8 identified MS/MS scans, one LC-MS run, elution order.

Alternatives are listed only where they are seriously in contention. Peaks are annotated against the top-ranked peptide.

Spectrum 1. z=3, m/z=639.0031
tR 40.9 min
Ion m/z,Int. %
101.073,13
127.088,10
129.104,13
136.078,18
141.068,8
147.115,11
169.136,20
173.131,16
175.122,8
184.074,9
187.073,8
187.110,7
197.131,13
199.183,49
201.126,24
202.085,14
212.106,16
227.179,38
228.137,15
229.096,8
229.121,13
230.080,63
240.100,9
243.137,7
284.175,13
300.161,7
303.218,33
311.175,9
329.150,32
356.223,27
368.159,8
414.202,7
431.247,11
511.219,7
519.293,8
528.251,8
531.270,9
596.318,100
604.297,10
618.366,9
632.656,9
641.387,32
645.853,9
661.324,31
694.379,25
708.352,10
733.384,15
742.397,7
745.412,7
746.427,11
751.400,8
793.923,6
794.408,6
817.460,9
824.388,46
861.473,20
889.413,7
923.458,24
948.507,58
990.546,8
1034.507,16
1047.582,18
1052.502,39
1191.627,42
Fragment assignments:
175.122: y1
303.218: y2
519.293: y4
618.366: y5
746.427: y6
817.460: y7
1191.627: y10
596.318: y10^2
645.853: y11^2
694.379: y12^2
751.400: y13^2
187.073: b2
300.161: b3
414.202: b4
528.251: b5
742.397: y13-H2O^2
511.219: b5-NH3
311.175: NPV internal
101.073: Imm-Q
136.078: Imm-Y
Sequence: ADLNNPVPNYAQVTDKR
Match probability: 99%
Precursor mass error: +14.6 ppm | Matched intensity: 30% | Residues the ladder does not order: A1-D2, P8-Y10, T14-D15
Further peaks fit a co-eluting peptide: NDVSGYPIFHK/2 at m/z 638.83, with y1 147.115, b2 230.080, y2 284.175, b3 329.150, y3 431.247, y5 641.387, y7 861.473, y8 948.507, y9 1047.582

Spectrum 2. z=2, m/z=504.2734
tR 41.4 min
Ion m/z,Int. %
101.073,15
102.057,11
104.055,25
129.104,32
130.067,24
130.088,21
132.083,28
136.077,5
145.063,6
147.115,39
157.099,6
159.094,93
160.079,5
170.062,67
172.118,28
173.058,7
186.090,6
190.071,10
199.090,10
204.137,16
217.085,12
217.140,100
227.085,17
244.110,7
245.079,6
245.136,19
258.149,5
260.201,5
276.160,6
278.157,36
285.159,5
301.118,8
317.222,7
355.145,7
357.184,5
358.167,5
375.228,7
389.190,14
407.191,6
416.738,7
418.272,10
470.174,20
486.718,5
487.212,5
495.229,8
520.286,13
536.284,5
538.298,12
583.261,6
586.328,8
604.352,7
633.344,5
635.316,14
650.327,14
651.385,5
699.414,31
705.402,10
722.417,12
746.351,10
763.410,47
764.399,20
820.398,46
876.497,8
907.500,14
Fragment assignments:
147.115: y1
260.201: y2
536.284: y4
650.327: y5
763.410: y6
876.497: y7
245.136: b2
129.104: y1-H2O
130.088: y1-NH3
586.328: y5-CH4SO
699.414: y6-CH4SO
217.140: a2
357.184: LNE internal
102.057: Imm-E
104.055: Imm-M
Sequence: MILNEM[Oxidation]IK
Match probability: 99%
Precursor mass error: +13.0 ppm | Matched intensity: 34% | Residues the ladder does not order: E5-M6

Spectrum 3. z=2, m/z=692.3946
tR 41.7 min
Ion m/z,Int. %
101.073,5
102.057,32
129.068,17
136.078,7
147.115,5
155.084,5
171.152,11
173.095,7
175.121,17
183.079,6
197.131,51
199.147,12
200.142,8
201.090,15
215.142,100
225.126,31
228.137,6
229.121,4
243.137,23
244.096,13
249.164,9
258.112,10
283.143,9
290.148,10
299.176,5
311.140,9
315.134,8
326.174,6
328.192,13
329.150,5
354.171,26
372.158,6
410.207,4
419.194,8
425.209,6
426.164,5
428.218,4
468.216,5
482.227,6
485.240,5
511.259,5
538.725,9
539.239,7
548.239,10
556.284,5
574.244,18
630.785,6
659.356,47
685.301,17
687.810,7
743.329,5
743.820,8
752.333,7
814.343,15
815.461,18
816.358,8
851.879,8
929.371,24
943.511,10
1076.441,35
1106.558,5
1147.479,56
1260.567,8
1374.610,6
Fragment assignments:
175.121: y1
659.356: y7
943.511: y10
199.147: b2
328.192: b3
171.152: a2
101.073: Imm-Q
102.057: Imm-E
Sequence: VVELQGVPGASATR
Match probability: 90%
Precursor mass error: +16.5 ppm | Matched intensity: 17% | Residues the ladder does not order: Q5-V7, P8-T13
Further peaks fit a co-eluting peptide: EIEAGAENIAFDEHEEDR/3 at m/z 691.98, with b2 243.137, y2 290.148, y3 419.194, y4 548.239, y5 685.301, y6 814.343, y7 929.371, y8 1076.441, y9 1147.479, y10 1260.567, y11 1374.610

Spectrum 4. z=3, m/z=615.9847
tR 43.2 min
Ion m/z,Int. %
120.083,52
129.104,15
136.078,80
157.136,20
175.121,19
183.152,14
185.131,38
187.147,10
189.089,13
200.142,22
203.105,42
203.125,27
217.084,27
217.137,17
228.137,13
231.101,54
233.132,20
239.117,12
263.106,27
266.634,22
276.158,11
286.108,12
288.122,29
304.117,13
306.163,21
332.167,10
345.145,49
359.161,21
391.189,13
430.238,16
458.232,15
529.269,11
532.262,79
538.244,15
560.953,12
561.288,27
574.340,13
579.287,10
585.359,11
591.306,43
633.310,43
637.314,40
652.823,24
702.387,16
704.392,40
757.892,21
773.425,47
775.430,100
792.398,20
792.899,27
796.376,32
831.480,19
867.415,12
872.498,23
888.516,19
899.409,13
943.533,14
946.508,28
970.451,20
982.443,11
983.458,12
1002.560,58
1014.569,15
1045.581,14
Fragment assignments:
175.121: y1
585.359: y5
579.287: y10^2
652.823: y11^2
757.892: y13^2
332.167: b3
203.125: a2
120.083: Imm-F
Sequence: MVTPIFGEQEEPKGQR
Match probability: 90%
Precursor mass error: +12.5 ppm | Matched intensity: 11% | Residues the ladder does not order: M1-T3, P4-I5, G7-E11, P12-Q15
Further peaks fit a co-eluting peptide: LAVDSGIQTGLR/2 at m/z 615.35, with b2 185.131, y5 574.340, y8 831.480, y9 946.508, y10 1045.581

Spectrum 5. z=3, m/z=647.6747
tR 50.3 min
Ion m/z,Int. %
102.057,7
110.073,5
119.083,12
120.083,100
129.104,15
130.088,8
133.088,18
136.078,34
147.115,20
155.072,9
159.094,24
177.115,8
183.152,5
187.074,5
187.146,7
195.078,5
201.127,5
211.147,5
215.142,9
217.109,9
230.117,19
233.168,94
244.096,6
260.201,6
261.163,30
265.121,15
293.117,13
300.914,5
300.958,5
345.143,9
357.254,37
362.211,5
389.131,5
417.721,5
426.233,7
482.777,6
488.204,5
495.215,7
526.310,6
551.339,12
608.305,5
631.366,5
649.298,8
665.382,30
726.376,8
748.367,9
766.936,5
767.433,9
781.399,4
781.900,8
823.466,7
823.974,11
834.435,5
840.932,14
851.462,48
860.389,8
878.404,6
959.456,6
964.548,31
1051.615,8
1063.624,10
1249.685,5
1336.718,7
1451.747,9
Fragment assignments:
147.115: y1
260.201: y2
357.254: y3
551.339: y5
665.382: y6
851.462: y7
426.233: y7^2
964.548: y8
482.777: y8^2
1063.624: y9
1249.685: y11
1336.718: y12
1451.747: y13
726.376: y13^2
840.932: y15^2
261.163: b2
362.211: b3
878.404: b8
129.104: y1-H2O
130.088: y1-NH3
834.435: y7-NH3
417.721: y7-NH3^2
781.399: y14-H2O^2
781.900: y14-NH3^2
860.389: b8-H2O
959.456: b9-H2O
233.168: a2
183.152: PL-CO internal
187.074: GE internal
187.146: LT-CO internal
211.147: PL internal
215.142: LT internal
230.117: TQ internal
244.096: QD internal
345.143: TQD internal
495.215: WNGH internal
102.057: Imm-E
110.073: Imm-H
120.083: Imm-F
159.094: Imm-W
Sequence: FLTQDSGEVLWNGHPLK
Match probability: 99%
Precursor mass error: +11.9 ppm | Matched intensity: 75% | Residues the ladder does not order: F1-L2, G7-E8, G13-H14

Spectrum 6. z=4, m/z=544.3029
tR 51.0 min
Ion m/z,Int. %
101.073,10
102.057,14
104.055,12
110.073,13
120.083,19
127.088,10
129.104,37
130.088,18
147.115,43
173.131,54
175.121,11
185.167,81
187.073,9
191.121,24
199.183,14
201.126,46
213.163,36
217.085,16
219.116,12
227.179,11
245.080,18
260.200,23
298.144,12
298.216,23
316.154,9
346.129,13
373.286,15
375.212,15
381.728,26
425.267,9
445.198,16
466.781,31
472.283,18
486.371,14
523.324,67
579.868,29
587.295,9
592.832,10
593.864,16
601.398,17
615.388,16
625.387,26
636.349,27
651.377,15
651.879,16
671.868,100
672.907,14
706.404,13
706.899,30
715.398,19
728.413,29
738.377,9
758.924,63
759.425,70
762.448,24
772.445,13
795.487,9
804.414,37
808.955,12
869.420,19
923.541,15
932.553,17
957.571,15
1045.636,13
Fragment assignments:
175.121: y1
425.267: y3
625.387: y5
762.448: y6
381.728: y6^2
932.553: y8
466.781: y8^2
1045.636: y9
523.324: y9^2
579.868: y10^2
615.388: y11^2
102.057: Imm-E
110.073: Imm-H
Sequence: ITDEISGDNAILGIHSIHLR
Match probability: 90%
Precursor mass error: +15.3 ppm | Matched intensity: 20% | Residues the ladder does not order: I1-N9, G13-I14, S16-I17, H18-L19

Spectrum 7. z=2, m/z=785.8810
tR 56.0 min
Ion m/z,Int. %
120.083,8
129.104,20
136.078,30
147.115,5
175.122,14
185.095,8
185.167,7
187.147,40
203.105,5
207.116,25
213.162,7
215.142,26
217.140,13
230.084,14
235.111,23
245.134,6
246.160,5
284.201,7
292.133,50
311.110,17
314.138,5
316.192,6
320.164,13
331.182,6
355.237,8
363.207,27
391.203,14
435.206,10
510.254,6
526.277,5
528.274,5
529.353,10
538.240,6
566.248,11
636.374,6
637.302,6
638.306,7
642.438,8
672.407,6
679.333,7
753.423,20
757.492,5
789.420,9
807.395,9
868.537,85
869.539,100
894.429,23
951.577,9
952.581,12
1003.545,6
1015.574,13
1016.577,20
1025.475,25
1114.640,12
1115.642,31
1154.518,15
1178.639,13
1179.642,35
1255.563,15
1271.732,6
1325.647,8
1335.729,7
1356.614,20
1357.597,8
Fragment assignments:
175.122: y1
435.206: y3
566.248: y4
679.333: y5
807.395: y6
894.429: y7
1025.475: y8
1154.518: y9
1255.563: y10
1356.614: y11
215.142: b2
316.192: b3
528.274: b5-H2O
187.147: a2
Sequence: TLTTEMSQLMMER
Match probability: 99%
Precursor mass error: +17.4 ppm | Matched intensity: 22% | Residues the ladder does not order: T1-L2, M11-E12
Further peaks fit a co-eluting peptide: AYGVYM[Oxidation]PELGLLAR/2 at m/z 784.92, with b2 235.111, y2 246.160, b3 292.133, b4 391.203, y5 529.353, y6 642.438, y8 868.537, y9 1015.574, y10 1178.639

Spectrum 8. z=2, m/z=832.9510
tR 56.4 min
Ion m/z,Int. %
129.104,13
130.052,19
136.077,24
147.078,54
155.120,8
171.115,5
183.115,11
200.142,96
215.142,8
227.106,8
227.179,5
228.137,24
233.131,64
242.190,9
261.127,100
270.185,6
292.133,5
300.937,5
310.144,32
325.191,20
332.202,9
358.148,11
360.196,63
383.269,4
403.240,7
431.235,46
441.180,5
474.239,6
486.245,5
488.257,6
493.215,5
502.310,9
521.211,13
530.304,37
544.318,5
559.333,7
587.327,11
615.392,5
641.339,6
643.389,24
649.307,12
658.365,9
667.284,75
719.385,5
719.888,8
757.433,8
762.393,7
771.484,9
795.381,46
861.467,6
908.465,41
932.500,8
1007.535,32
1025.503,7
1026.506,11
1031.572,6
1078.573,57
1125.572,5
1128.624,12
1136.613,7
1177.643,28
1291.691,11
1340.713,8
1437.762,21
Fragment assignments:
147.078: y1
310.144: y2
667.284: y5
795.381: y6
908.465: y7
1007.535: y8
1078.573: y9
1177.643: y10
1340.713: y11
1437.762: y12
719.385: y12^2
228.137: b2
325.191: b3
488.257: b4
587.327: b5
658.365: b6
757.433: b7
130.052: y1-NH3
292.133: y2-H2O
641.339: b6-NH3
200.142: a2
559.333: a5
171.115: VA internal
227.106: PE internal
233.131: PY-CO internal
242.190: LK internal
261.127: PY internal
270.185: VAV internal
358.148: PEM internal
360.196: PYV internal
383.269: VAVL internal
431.235: PYVA internal
486.245: KPEM internal
521.211: PEMY internal
530.304: PYVAV internal
643.389: PYVAVL internal
136.077: Imm-Y
719.888: y12^2 M+1
Sequence: NLPYVAVLKPEMYQ
Match probability: 99%
Precursor mass error: +13.9 ppm | Matched intensity: 84% | Residues the ladder does not order: N1-L2, P10-M12

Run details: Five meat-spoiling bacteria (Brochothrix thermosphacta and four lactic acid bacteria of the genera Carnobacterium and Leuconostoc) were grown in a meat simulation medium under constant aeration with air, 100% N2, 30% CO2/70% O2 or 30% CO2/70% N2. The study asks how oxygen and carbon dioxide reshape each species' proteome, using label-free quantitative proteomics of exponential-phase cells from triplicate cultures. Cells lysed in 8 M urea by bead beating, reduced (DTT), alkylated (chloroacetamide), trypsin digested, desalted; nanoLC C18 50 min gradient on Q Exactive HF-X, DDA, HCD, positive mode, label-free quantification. Sample details: material: bacterial cells; medium: meat simulation medium; time: exponential growth phase. The peptides result from digestion with trypsin. Spectra were acquired by HCD fragmentation; the instrument was Q Exactive HF-X.